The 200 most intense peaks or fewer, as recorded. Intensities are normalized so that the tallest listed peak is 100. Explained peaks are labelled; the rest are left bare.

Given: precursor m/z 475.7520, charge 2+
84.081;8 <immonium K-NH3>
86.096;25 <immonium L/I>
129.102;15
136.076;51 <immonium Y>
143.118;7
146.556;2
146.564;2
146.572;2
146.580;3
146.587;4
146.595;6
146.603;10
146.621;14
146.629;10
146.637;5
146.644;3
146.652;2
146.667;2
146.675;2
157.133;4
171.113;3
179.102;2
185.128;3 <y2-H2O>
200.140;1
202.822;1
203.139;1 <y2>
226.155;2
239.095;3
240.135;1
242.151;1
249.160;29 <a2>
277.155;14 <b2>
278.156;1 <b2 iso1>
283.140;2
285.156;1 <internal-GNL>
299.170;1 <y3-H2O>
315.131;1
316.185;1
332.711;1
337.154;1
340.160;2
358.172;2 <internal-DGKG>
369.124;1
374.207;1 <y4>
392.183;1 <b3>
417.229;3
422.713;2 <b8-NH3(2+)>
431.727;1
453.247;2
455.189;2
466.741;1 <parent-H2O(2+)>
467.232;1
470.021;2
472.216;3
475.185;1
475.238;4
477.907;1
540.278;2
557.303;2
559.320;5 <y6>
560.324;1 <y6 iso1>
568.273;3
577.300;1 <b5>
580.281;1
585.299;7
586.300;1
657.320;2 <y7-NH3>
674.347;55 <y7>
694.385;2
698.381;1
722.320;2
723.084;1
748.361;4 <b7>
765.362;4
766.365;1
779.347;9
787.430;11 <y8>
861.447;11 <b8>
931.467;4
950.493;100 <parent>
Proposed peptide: YLDGKGNLA - high, 85%; alternatively YLDAERLA - very low, 15%
The fragments do not clearly separate these candidates.
PTMs: none
Elemental formula: C42H67N11O14
Monoisotopic mass: 949.4869 Da
Taxon: Homo sapiens
Precursor neutral mass: 949.489 Da
Residues the ladder does not order: G4-K5, G6-N7

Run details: The sample was obtained from Homo sapiens. Keep in mind that nobody digested this sample with a protease before measuring it. The measurements were made on Orbitrap Fusion.